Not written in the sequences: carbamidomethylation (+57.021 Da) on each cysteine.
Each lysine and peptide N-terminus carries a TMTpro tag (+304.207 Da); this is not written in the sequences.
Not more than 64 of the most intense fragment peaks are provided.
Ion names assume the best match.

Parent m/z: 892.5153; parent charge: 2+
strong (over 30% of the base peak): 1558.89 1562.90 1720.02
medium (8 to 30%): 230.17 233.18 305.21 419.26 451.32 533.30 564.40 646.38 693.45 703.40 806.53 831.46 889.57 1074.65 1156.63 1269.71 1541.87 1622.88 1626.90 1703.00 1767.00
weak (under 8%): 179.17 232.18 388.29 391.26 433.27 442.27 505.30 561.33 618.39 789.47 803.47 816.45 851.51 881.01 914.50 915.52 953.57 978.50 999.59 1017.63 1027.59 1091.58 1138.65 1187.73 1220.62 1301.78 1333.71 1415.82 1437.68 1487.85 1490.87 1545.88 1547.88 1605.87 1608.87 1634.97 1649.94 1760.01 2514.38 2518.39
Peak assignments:
- y1 +K, 451.32
- y2 +I, 564.40
- y3 +E, 693.45
- y4 +L, 806.53
- y5 +M(ox), 953.57
- y7 +GQ, 1138.65
- b1 +N, 419.26
- b2 +N, 533.30
- b3 +L, 646.38
- b4 +G, 703.40
- b5 +Q, 831.46
- b6 +M(ox), 978.50
- b7 +L, 1091.58
- b8 +E, 1220.62
- b9 +I, 1333.71
- y5-CH4SO, 889.57
- y6-CH4SO, 1017.63
- y7-CH4SO, 1074.65
- y8-CH4SO, 1187.73
- y9-CH4SO, 1301.78
- b6-CH4SO, 914.50
- b7-CH4SO, 1027.59
- b8-CH4SO, 1156.63
- b9-CH4SO, 1269.71
- a1, 391.26
- a2, 505.30
- a3, 618.39
- a5, 803.47
- cleaved tag, 305.21
Rank 1: NNLGQM(ox)LEIK
Confidence: firm
Other candidates: nothing close
PTMs: oxidation on M6
Matched intensity: 40%
Bond coverage: 9 of 9
Neutral mass: 1783.016 Da
Residues the ladder does not order: none

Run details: Organism: Python bivittatus. Ventricle lysed in SDS buffer, reduced/alkylated, SP3 digestion with Lys-C/trypsin, TMTpro 16-plex labelling, high-pH reversed-phase fractionation into 12 fractions, nano C18 LC on Q Exactive HF-X, HCD MS2 data-dependent top-15. The proteins underwent trypsin digestion. Instrument for these spectra: Q Exactive HF-X. Fragments with a clear isotope pattern were recalculated as singly charged ions.